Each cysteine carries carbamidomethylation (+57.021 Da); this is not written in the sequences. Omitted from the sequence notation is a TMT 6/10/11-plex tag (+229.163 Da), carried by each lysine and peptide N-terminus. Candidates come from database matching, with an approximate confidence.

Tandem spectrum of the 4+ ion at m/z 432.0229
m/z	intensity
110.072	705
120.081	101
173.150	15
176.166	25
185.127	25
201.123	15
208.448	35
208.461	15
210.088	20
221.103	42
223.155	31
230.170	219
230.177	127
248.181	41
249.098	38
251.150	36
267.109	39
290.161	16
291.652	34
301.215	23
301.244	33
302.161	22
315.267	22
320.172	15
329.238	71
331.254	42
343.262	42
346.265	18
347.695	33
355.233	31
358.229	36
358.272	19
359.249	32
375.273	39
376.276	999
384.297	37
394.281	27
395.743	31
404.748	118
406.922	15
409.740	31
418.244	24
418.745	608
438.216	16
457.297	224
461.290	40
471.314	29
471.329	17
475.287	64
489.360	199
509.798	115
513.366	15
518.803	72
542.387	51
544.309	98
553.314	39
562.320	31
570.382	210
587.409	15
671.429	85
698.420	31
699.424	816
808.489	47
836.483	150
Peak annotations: 110.072: immonium H; 201.123: IS internal; 223.155: HI-CO internal; 230.170: whole tag; 249.098: EH-H2O internal; 251.150: HI internal; 267.109: EH internal; 301.244: a1; 329.238: b1; 359.249: y1-NH3; 376.276: y1; 409.740: b5-H2O++; 418.745: b5++; 457.297: b2; 475.287: b6++; 489.360: y2; 509.798: b7-H2O++; 518.803: b7++; 542.387: a3; 553.314: b8-H2O++; 562.320: b8++; 570.382: b3; 671.429: a4; 699.424: b4; 808.489: a5; 836.483: b5
Best candidate: VQIEHISSLIK (near certain)
Mods: only the fixed ones
Elemental formula: C73[13C]8H139N17[15N]2O21
Theoretical neutral mass: 1724.0602 Da
Mass error: +1.3 ppm
Share of listed intensity explained: 79%
Bonds covered: 10 of 10
Protein: 26S proteasome non-ATPase regulatory subunit 11 (PSMD11, O00231)
Location: 345-355
Neutral mass: 1724.062 Da
Residues whose order the peaks leave open: none

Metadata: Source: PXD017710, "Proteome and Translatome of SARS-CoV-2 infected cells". Source species: Homo sapiens. Sample details: run type: fraction series; material: cells; fraction: 8. Digestion of the proteins employed trypsin. Tandem mass spectra were obtained on Q Exactive HF by means of HCD fragmentation.